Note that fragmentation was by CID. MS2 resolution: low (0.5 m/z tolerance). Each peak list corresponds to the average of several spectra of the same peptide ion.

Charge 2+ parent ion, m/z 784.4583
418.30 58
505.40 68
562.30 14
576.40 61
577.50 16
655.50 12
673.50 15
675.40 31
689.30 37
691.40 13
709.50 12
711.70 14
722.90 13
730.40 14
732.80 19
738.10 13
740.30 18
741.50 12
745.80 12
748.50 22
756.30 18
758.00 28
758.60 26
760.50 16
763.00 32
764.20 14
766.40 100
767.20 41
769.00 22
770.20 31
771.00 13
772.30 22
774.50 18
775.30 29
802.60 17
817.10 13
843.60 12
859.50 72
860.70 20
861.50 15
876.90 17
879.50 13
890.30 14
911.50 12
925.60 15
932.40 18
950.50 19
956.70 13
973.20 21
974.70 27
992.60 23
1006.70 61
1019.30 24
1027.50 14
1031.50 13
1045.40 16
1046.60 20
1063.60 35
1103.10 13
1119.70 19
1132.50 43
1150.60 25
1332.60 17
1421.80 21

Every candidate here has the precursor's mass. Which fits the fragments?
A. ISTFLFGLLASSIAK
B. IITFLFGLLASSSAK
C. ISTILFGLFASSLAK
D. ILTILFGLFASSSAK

Choice A (ISTFLFGLLASSIAK). Matches (b and y ions) = 16 for A, 1 for B, 10 for C and 2 for D.

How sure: high
Peak labels:
766.40: b7
859.50: y9
505.40: y5
576.40: y6
1006.70: y10
418.30: y4
689.30: y7
1063.60: b10
775.30: precursor-H2O^2
1150.60: b11
992.60: b9
1421.80: b14
1119.70: y11
802.60: y8
577.50: y6 isotope
562.30: b5
879.50: b8
691.40: b6-H2O
709.50: b6